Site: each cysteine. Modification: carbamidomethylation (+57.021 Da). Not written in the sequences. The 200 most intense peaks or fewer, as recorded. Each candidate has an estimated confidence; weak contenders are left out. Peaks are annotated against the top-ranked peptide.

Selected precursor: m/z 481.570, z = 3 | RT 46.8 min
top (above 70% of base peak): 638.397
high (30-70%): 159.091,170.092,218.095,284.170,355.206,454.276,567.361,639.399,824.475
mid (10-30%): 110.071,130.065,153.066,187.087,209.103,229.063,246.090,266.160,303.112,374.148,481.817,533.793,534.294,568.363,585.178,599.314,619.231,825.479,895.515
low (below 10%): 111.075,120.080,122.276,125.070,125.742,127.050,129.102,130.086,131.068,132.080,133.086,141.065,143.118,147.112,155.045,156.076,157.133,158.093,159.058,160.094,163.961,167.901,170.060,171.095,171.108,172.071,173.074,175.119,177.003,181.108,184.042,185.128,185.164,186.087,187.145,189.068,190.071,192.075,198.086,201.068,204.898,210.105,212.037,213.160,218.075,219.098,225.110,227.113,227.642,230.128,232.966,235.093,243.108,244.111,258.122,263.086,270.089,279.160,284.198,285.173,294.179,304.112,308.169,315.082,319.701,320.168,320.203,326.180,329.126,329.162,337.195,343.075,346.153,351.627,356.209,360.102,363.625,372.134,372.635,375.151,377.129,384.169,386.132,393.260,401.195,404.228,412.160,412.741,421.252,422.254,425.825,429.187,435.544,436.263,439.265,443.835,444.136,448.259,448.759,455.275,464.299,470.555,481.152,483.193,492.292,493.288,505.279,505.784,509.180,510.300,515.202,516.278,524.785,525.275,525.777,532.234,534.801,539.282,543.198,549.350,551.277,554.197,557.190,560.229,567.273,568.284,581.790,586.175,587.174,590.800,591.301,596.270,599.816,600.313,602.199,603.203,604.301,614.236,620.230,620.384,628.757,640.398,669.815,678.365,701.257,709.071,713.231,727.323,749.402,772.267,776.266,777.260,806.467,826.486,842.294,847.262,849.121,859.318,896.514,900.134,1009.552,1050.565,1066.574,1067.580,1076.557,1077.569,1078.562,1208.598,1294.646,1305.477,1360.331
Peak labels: 110.071 imm H, 111.075 imm H 13C, 129.102 y1-H2O, 130.086 y1-NH3, 147.112 y1, 157.133 internal AL-CO, 158.093 internal NA-CO, 159.091 imm W, 160.094 imm W 13C, 172.071 internal GN, 173.074 internal GN 13C, 181.108 internal AH-CO, 185.128 internal AL, 185.164 internal LV-CO, 186.087 internal NA, 189.068 internal MG, 190.071 internal MG 13C, 209.103 internal AH, 210.105 internal AH 13C, 213.160 internal LV, 218.095 a2, 219.098 a2 13C, 227.642 y4^2+, 229.063 b2-NH3, 230.128 internal AW-CO, 235.093 internal MM-CO, 243.108 internal GNA, 244.111 internal GNA 13C, 246.090 b2, 258.122 internal AW, 263.086 internal MM, 266.160 y2-H2O, 284.170 y2, 284.198 internal ALV, 285.173 y2 13C, 303.112 internal MGN, 308.169 internal VAH, 319.701 y6^2+, 320.203 y6^2+ 13C, 329.162 internal AWA, 337.195 y3-H2O, 355.206 y3, 356.209 y3 13C, 360.102 b3-NH3, 374.148 internal MGNA, 375.151 internal MGNA 13C, 377.129 b3, 404.228 y7-NH3^2+, 412.741 y7^2+, 421.252 internal LVAH, 422.254 internal LVAH 13C, 429.187 internal GNAW, 436.263 y4-H2O, 448.259 y8^2+, 448.759 y8^2+ 13C, 454.276 y4, 505.279 y9^2+, 505.784 y9^2+ 13C, 525.275 y10-NH3^2+, 525.777 y10-NH3^2+ 13C, 533.793 y10^2+, 534.294 y10^2+ 13C, 534.801 y10^2+ 13C2, 567.361 y5, 568.363 y5 13C, 590.800 y11-NH3^2+, 591.301 y11-NH3^2+ 13C, 599.314 y11^2+, 599.816 y11^2+ 13C, 600.313 y11^2+ 13C2, 602.199 b6-NH3, 603.203 b6-NH3 13C, 619.231 b6, 620.230 b6 13C, 638.397 y6, 639.399 y6 13C, 640.398 y6 13C2, 824.475 y7, 825.479 y7 13C, 826.486 y7 13C2, 859.318 b8-NH3, 895.515 y8, 896.514 y8 13C, 1009.552 y9, 1066.574 y10, 1067.580 y10 13C
Candidate sequences:
1) NMMGNAWALVAHK, confident, 99%
Molecular formula: C63H99N19O16S2 | Monoisotopic mass: 1441.6959 Da | Intensity explained: 68% | Bond coverage: 11 of 12 | From protein: Inositol 1,4,5-trisphosphate receptor-interacting protein-like 1 (ITPRIPL1, Q6GPH6) | Protein's organism: Homo sapiens

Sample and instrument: The sample was obtained from Homo sapiens. Enzyme used for proteolysis: trypsin. Fragmentation: HCD.